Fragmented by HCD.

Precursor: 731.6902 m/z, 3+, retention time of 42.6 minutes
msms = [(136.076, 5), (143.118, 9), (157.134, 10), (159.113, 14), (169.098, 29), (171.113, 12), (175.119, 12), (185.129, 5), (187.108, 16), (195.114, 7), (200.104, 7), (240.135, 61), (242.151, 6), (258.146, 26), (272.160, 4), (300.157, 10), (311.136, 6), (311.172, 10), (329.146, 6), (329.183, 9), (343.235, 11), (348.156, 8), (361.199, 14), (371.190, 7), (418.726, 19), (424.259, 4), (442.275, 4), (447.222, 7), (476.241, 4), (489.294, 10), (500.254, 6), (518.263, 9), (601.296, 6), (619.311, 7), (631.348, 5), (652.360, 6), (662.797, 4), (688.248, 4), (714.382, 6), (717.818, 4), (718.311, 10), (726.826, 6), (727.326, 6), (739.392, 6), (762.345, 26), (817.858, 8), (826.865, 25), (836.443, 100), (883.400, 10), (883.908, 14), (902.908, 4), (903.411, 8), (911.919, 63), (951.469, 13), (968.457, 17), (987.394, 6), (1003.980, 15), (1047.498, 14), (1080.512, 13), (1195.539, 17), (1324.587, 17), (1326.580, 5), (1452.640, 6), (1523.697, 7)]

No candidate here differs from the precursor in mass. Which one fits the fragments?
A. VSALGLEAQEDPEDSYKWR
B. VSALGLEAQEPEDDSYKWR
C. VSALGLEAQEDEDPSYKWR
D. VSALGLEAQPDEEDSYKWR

It is C, VSALGLEAQEDEDPSYKWR. Matched b and y fragment ions: 21 for A, 20 for B, 24 for C and 19 for D.

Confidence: almost certain, 99%
Labelled peaks:
136.076	imm. Y
143.118	int. LG-CO
157.134	int. AL-CO
159.113	a2
169.098	b2-H2O
171.113	int. LG
175.119	y1
185.129	int. AL
187.108	b2
200.104	int. AQ
240.135	b3-H2O
242.151	int. ALG
258.146	b3
272.160	int. SAL
300.157	int. GLE
311.136	int. EAQ-H2O
329.146	int. EAQ
329.183	int. SALG
348.156	int. PSY
361.199	y2
418.726	y6++
476.241	y7++
489.294	y3
652.360	y4
662.797	y10++
717.818	y11-H2O++
718.311	y11-NH3++
726.826	y11++
727.326	y11++ isotope
739.392	y5
762.345	y12++
817.858	y13-H2O++
826.865	y13++
836.443	y6
883.400	y14++
883.908	y14++ isotope
902.908	y15-H2O++
903.411	y15-NH3++
911.919	y15++
951.469	y7
968.457	y16++
1003.980	y17++
1047.498	y18++
1080.512	y8
1195.539	y9
1324.587	y10
1452.640	y11